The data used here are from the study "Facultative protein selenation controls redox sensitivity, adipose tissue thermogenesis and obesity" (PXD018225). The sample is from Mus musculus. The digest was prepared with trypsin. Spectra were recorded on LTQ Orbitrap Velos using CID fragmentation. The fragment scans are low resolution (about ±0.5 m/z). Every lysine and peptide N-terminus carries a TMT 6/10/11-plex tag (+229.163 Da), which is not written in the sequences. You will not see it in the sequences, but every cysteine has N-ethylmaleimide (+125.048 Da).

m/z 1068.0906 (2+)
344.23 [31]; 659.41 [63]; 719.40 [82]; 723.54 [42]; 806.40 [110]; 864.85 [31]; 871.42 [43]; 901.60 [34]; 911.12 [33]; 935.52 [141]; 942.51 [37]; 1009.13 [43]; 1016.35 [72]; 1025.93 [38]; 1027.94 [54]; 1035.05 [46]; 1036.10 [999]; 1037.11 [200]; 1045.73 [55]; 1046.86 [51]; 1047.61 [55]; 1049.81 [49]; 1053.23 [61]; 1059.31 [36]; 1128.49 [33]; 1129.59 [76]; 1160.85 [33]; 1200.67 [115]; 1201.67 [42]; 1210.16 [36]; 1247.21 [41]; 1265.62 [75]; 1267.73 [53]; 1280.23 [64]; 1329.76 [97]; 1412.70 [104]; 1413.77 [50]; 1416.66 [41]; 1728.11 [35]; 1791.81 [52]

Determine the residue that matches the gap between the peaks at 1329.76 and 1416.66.
It works out to 86.90, which fits serine (S) (residue mass 87.03).

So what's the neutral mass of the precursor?
The calculation (m/z − 1.00728) × 2 returns 2134.167 Da.

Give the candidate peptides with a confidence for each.
* NPFMSPLLAPDSM[+15.9949]LK (prob. 99%)

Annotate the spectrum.
344.23,b1
719.40,b4
723.54,y4
806.40,b5
935.52,y6
1059.31,precursor-H2O 2+
1129.59,b8
1200.67,b9
1201.67,b9 13C
1329.76,y10
1412.70,b11
1413.77,b11 13C
1416.66,y11
1791.81,y14